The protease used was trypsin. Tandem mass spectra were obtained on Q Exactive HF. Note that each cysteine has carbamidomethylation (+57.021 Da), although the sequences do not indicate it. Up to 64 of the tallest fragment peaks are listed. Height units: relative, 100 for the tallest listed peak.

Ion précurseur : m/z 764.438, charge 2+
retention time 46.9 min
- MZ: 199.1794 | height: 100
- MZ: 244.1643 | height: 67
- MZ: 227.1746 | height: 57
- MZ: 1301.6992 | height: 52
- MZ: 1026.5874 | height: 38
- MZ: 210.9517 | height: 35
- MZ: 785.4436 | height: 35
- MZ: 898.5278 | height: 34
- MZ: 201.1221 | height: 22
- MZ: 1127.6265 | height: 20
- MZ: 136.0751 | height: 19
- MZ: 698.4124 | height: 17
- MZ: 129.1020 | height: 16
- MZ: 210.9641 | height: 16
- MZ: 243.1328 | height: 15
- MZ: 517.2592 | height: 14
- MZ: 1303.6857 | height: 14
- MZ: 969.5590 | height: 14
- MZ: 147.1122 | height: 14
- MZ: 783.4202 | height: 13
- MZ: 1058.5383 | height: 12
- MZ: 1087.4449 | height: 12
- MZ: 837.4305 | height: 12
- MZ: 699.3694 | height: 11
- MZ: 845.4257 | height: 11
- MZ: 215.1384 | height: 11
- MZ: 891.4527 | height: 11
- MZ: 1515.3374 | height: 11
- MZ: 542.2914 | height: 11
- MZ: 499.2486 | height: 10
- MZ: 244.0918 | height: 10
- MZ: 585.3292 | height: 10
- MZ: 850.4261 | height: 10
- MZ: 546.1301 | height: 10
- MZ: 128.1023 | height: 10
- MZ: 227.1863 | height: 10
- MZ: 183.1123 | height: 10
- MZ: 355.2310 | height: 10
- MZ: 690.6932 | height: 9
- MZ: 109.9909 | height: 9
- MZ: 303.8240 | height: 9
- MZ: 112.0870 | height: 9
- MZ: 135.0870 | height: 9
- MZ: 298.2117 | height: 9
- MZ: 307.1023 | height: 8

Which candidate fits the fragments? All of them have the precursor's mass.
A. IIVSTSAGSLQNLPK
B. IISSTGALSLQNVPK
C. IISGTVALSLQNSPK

B

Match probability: 0.99
Fragment annotation:
- y1, 147.1122
- y2, 244.1643
- y5, 585.3292
- y6, 698.4124
- y7, 785.4436
- y8, 898.5278
- y9, 969.5590
- y10, 1026.5874
- y11, 1127.6265
- y13, 1301.6992
- b2, 227.1746
- y1-H2O, 129.1020
- y14-NH3^2, 699.3694
- a2, 199.1794
- internal-IS-H2O, 183.1123
- internal-IS, 201.1221